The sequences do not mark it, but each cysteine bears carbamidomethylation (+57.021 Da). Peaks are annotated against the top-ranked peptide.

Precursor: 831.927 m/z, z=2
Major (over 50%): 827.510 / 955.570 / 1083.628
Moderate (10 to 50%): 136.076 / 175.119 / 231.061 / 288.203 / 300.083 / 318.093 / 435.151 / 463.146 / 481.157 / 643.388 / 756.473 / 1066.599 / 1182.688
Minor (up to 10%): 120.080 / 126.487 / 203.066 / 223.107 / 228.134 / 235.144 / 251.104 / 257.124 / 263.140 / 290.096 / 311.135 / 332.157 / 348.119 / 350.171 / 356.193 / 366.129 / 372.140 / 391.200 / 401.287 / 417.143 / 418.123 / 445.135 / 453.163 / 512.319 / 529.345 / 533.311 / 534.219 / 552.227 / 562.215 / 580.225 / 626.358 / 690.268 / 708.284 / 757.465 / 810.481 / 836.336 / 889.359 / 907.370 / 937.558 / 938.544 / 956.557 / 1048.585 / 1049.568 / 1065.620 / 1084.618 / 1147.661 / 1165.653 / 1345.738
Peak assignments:
- 136.08: immonium Y
- 175.12: y1
- 203.07: a2
- 223.11: int. SY-CO
- 228.13: int. VQ
- 231.06: b2
- 235.14: int. YV-CO
- 251.10: int. SY
- 257.12: int. QQ
- 263.14: int. YV
- 288.20: y2
- 290.10: a3
- 300.08: b3-H2O
- 318.09: b3
- 348.12: int. DSY-H2O
- 350.17: int. SYV
- 356.19: int. VQQ
- 366.13: int. DSY
- 391.20: int. YVQ
- 401.29: y3
- 453.16: a4
- 463.15: b4-H2O
- 481.16: b4
- 512.32: y4-NH3
- 529.35: y4
- 552.23: a5
- 562.22: b5-H2O
- 580.23: b5
- 626.36: y5-NH3
- 643.39: y5
- 690.27: b6-H2O
- 708.28: b6
- 756.47: y6
- 810.48: y7-NH3
- 827.51: y7
- 836.34: b7
- 938.54: y8-NH3
- 955.57: y8
- 1066.60: y9-NH3
- 1083.63: y9
- 1182.69: y10
Hits:
1. DDSYVQQALNQLLR, 0.99
Chemical formula: C71H115N21O25
Cleavages seen: 12 of 13
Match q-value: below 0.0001
From protein: Cholesterol oxidase (SMACR_07547, A0A8S8ZZV0)
Position in protein: 1171-1184
Protein's organism: Sordaria macrospora
Stretches of unproven order: none

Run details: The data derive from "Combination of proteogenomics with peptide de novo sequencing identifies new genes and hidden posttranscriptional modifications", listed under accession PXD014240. Sample origin: Sordaria macrospora. The sample: strain: R19027 (wild type); genotype: wild type; genome: PRJNA391581; material: mycelium; time: 7 days; medium: BMM liquid medium; method: trypsin digestion, pH 8. Cleaved with trypsin.